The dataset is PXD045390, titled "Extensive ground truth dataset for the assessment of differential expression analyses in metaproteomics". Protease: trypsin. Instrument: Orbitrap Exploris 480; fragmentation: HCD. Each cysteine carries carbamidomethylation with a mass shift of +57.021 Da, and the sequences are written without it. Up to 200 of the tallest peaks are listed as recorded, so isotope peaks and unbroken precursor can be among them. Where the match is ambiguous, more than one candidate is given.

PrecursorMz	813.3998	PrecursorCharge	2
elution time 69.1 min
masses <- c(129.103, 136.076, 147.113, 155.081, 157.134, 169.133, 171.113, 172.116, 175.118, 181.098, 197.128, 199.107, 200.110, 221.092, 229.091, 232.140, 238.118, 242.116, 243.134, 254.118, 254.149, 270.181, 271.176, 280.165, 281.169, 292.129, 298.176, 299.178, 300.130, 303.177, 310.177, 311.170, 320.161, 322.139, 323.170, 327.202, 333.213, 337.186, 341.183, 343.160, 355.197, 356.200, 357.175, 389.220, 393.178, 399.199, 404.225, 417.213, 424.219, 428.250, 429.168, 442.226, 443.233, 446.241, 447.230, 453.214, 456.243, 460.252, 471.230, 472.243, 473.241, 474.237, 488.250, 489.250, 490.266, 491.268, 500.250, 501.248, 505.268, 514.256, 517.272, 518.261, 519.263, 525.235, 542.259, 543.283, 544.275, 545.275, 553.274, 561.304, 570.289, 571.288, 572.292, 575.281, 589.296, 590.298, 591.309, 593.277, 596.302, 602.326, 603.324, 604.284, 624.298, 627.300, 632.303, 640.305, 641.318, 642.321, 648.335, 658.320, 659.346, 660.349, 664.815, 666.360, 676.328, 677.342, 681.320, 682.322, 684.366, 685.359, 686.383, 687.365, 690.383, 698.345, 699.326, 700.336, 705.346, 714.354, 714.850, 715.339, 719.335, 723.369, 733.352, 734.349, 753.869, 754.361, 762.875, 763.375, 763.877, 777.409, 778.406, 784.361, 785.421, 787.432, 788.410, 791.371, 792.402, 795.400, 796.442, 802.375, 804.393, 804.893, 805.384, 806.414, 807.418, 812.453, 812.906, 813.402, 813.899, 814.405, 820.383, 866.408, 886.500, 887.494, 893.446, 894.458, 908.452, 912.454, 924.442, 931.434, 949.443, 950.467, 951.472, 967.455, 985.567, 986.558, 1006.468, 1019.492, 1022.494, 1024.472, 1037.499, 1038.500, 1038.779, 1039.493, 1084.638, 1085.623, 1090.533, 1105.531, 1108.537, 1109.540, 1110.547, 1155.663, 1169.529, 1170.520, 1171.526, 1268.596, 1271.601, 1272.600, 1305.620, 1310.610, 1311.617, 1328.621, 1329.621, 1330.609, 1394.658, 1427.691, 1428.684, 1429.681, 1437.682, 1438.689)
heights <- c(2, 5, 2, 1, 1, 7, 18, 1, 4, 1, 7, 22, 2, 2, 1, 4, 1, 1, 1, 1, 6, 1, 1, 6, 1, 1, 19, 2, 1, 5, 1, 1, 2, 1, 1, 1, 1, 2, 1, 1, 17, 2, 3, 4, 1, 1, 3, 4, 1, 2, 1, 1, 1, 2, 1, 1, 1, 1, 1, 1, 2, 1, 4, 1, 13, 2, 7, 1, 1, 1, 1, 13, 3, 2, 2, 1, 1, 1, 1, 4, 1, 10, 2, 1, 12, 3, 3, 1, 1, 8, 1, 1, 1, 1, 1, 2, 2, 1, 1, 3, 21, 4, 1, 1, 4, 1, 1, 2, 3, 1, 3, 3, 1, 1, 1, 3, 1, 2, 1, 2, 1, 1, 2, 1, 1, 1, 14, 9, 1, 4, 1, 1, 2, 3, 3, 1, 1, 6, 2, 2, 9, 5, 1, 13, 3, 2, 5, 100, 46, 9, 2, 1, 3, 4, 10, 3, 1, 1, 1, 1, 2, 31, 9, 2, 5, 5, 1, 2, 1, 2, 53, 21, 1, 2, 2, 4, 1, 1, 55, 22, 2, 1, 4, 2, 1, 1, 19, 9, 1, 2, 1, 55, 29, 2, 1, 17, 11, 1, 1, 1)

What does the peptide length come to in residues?
Number of residues: 17.

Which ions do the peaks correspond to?
imm. Y: 136.08
internal GP: 155.08
internal PV-CO: 169.13
a2: 171.11
a2 isotope: 172.12
y1: 175.12
b2-H2O: 181.10
internal PV: 197.13
b2: 199.11
b2 isotope: 200.11
internal GY: 221.09
y2: 232.14
internal PVG: 254.15
a3: 270.18
b3-H2O: 280.17
b3-H2O isotope: 281.17
internal GYA: 292.13
b3: 298.18
b3 isotope: 299.18
y3: 303.18
internal VGY: 320.16
internal YAS: 322.14
a4: 327.20
b4-H2O: 337.19
b4: 355.20
b4 isotope: 356.20
internal GPTT: 357.18
y4: 404.23
internal PVGY: 417.21
y9^2+: 447.23
y5-NH3: 488.25
y5-NH3 isotope: 489.25
a5: 490.27
a5 isotope: 491.27
b5-H2O: 500.25
y5: 505.27
b5: 518.26
b5 isotope: 519.26
a6: 561.30
b6-H2O: 571.29
b6-H2O isotope: 572.29
internal PVGYAS: 575.28
b6: 589.30
b6 isotope: 590.30
y6: 602.33
y6 isotope: 603.32
y13-H2O^2+: 627.30
a7: 648.34
b7-H2O: 658.32
y7: 659.35
y7 isotope: 660.35
y14^2+: 664.82
b7: 676.33
y15-H2O^2+: 705.35
y15^2+: 714.35
y15^2+ isotope: 714.85
b8-H2O: 715.34
b8: 733.35
b8 isotope: 734.35
y16-H2O^2+: 753.87
y16-NH3^2+: 754.36
y16^2+: 762.88
y16^2+ isotope: 763.38
y16^2+ 2nd isotope: 763.88
y8-H2O: 788.41
b9-H2O: 802.38
prec-H2O^2+: 804.39
prec-H2O^2+ isotope: 804.89
y8: 806.41
y8 isotope: 807.42
prec^2+: 813.40
prec^2+ isotope: 813.90
prec^2+ 2nd isotope: 814.41
b9: 820.38
y9: 893.45
b10-H2O: 949.44
y10: 950.47
y10 isotope: 951.47
b10: 967.46
b11-H2O: 1006.47
y11-H2O: 1019.49
b11: 1024.47
y11: 1037.50
y11 isotope: 1038.50
y12-H2O: 1090.53
y12: 1108.54
y12 isotope: 1109.54
y12 2nd isotope: 1110.55
y13: 1271.60
y13 isotope: 1272.60
b14-H2O: 1305.62
y14-H2O: 1310.61
y14-H2O isotope: 1311.62
y14: 1328.62
y14 isotope: 1329.62
b15: 1394.66
y15: 1427.69
y15 isotope: 1428.68
y15 2nd isotope: 1429.68

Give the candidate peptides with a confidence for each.
TPVGYASGSFGPTTAGR, confident, 99%

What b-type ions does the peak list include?
b2, b3, b4, b5, b6, b7, b8, b9, b10, b11 and b15.

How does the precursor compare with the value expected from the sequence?
The calculated m/z comes out at 813.3995, for an error of +0.3 ppm.